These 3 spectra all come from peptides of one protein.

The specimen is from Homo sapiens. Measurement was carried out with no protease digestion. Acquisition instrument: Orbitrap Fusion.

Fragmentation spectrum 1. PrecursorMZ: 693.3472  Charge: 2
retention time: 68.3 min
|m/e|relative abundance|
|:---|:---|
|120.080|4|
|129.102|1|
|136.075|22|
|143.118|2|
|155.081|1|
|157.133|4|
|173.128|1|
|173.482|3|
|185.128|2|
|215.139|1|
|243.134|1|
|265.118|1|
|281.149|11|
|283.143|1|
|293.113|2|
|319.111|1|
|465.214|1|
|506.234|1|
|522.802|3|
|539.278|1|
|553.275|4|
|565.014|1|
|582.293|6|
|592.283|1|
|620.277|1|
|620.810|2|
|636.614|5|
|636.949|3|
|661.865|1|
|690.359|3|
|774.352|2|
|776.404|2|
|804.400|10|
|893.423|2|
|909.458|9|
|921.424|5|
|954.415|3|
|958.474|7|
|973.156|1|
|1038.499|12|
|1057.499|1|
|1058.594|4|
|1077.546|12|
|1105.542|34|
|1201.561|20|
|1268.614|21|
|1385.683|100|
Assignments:
m/z 1385.683: p
m/z 1105.542: b10
m/z 136.075: imm Y
m/z 1268.614: b11
m/z 1201.561: y10
m/z 1077.546: a10
m/z 1038.499: y9
m/z 281.149: y2
m/z 804.400: b7
m/z 909.458: y8
m/z 958.474: b9
m/z 582.293: y5
m/z 157.133: a2
m/z 120.080: imm F
m/z 553.275: b10^2+
m/z 690.359: b6
m/z 185.128: b2
m/z 776.404: a7
m/z 293.113: int. YE
m/z 592.283: y10-H2O^2+
m/z 465.214: int. PGFY
m/z 265.118: int. YE-CO
m/z 155.081: int. PG
m/z 506.234: int. YEGR
Sequence: ALYEGRNPGFYV - 99%

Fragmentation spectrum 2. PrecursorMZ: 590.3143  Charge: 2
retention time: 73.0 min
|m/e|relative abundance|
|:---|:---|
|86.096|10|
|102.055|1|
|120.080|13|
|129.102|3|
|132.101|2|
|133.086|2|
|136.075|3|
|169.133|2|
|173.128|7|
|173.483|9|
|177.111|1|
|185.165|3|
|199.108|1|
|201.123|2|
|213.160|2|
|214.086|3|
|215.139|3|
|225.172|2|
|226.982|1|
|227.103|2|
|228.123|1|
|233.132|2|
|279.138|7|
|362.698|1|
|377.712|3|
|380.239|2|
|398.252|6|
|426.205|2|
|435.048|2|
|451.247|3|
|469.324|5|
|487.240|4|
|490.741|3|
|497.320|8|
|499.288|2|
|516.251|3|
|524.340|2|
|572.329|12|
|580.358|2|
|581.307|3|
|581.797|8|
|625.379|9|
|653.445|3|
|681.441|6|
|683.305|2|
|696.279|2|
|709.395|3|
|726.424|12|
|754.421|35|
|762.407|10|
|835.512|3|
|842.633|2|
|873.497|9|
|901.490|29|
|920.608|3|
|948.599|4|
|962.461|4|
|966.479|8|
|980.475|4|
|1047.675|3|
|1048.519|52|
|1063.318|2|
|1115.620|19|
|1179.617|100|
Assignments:
m/z 1179.617: p
m/z 1048.519: b8
m/z 754.421: b6
m/z 901.490: b7
m/z 120.080: imm F
m/z 726.424: a6
m/z 86.096: imm L/I
m/z 625.379: b5
m/z 873.497: a7
m/z 497.320: b4
m/z 581.797: p-NH3^2+
m/z 279.138: y2
m/z 398.252: b3
m/z 469.324: a4
m/z 377.712: b6^2+
m/z 215.139: y2-CH4SO
m/z 451.247: b7^2+
m/z 581.307: p-H2O^2+
m/z 516.251: b8-NH3^2+
m/z 426.205: y3
m/z 683.305: y5
m/z 132.101: y1
m/z 380.239: b3-H2O
m/z 102.055: imm E
Sequence: RLQVQEFM(+15.99)L - 99%

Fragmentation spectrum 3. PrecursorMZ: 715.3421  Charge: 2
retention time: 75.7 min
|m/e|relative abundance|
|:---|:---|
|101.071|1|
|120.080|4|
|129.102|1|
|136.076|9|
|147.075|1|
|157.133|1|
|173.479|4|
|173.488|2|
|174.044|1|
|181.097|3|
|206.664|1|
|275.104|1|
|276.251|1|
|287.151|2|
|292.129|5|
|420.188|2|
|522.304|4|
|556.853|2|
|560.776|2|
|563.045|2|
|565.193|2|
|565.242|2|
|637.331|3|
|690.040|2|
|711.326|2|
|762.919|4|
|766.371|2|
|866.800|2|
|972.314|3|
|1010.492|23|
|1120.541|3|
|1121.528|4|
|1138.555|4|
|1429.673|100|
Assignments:
m/z 1429.673: p
m/z 1010.492: y8
m/z 136.076: imm Y
m/z 292.129: b2
m/z 120.080: imm F
m/z 1138.555: y9
m/z 522.304: y4
m/z 1121.528: y9-NH3
m/z 637.331: y5
m/z 1120.541: y9-H2O
m/z 420.188: b3
m/z 560.776: y9-H2O^2+
m/z 766.371: y6
m/z 101.071: imm Q
m/z 275.104: b2-NH3
Sequence: YQQPFEDFRIS - 99%

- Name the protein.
  1-phosphatidylinositol 4,5-bisphosphate phosphodiesterase gamma-1 (PLCG1, P19174).

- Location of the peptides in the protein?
  RLQVQEFML (270-278), ALYEGRNPGFYV (773-784), YQQPFEDFRIS (1253-1263).

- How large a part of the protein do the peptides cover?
  2% coverage, from 32 of 1290 residues.